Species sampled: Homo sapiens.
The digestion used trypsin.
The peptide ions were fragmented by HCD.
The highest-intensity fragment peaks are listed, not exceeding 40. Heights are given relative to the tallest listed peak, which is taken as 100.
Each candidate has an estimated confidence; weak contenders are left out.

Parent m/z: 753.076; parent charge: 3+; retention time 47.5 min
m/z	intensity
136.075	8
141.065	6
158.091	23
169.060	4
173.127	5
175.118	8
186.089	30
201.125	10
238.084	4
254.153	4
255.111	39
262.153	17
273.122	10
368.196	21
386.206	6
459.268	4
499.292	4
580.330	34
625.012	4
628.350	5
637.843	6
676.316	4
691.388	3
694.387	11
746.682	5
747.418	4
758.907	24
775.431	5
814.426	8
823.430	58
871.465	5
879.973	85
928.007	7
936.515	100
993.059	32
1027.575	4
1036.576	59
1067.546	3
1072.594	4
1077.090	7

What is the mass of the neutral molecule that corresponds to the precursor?
2256.206 Da, which is the difference m/z − 1.00728 multiplied by 3.

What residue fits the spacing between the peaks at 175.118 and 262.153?
Gap of 87.035 observed, consistent with residue mass 87.032 for serine (S).

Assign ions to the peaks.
{"y1 +R": 175.118, "y2 +S": 262.153, "y7++": 459.268, "y9++ +LE": 580.330, "y10++ +D": 637.843, "y11++ +L": 694.387, "y12++ +E": 758.907, "y13++ +E": 823.430, "y14++ +L": 879.973, "y15++ +L": 936.515, "y16++ +I": 993.059, "y17++ +S": 1036.576, "y17+++": 691.388, "b2 +NA": 186.089, "b3 +S": 273.122, "b4 +I": 386.206, "b5 +L": 499.292, "y13-H2O++": 814.426, "y14-NH3++": 871.465, "y15-NH3++": 928.007, "y17-H2O++": 1027.575, "b2-NH3": 169.060, "b3-H2O": 255.111, "b4-H2O": 368.196, "a2": 158.091, "int. SI": 201.125}

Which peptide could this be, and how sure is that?
NASILLEELDLEKLREESR [confident, 99%]